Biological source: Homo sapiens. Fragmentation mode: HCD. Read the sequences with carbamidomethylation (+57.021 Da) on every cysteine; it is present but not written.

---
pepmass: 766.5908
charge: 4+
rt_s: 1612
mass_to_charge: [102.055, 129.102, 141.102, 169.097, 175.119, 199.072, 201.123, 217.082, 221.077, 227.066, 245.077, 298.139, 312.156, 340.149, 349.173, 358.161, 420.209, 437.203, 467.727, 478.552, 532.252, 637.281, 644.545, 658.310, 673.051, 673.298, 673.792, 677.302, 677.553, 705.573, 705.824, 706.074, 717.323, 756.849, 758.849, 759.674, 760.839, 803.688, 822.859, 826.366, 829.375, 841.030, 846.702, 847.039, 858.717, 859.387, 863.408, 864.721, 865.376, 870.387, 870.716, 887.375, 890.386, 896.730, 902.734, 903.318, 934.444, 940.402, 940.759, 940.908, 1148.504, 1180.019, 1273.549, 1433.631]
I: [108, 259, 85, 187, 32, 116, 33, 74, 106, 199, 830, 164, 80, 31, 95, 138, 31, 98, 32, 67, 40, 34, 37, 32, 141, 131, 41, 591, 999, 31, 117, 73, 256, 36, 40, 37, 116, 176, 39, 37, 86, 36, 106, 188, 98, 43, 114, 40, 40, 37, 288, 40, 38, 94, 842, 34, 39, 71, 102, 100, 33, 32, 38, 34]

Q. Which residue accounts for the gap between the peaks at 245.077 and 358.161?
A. Observed difference: 113.084. Matching residue: leucine or isoleucine (L/I). Residue mass: 113.084.

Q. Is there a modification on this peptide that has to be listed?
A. No modification to report.

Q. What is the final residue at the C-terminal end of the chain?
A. The residue is aspartate (D).

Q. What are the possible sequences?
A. EDLPAENGETKTEESPASDEAGEKEAKSD
Estimated probability: 99%
Other candidates: none close

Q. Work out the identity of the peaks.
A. y2 (221.077), y3 (349.173), y4 (420.209), y8 (863.408), y9 (934.444), y9^2 (467.727), y9^3 (312.156), y10^2 (532.252), y14 (1433.631), y14^2 (717.323), y14^3 (478.552), y15^2 (760.839), y18^2 (940.402), y23^3 (803.688), y24^3 (846.702), y25^3 (870.387), y26^3 (902.734), y26^4 (677.302), y27^4 (705.573), b2 (245.077), b3 (358.161), b8 (826.366), b2-H2O (227.066), b3-H2O (340.149), b4-H2O (437.203), b6-H2O (637.281), a1 (102.055), a2 (217.082), internal-PA-CO (141.102), internal-PA (169.097), internal-PAE (298.139), y26^4 M+1 (677.553), y24^3 M+1 (847.039), y18^2 M+1 (940.908)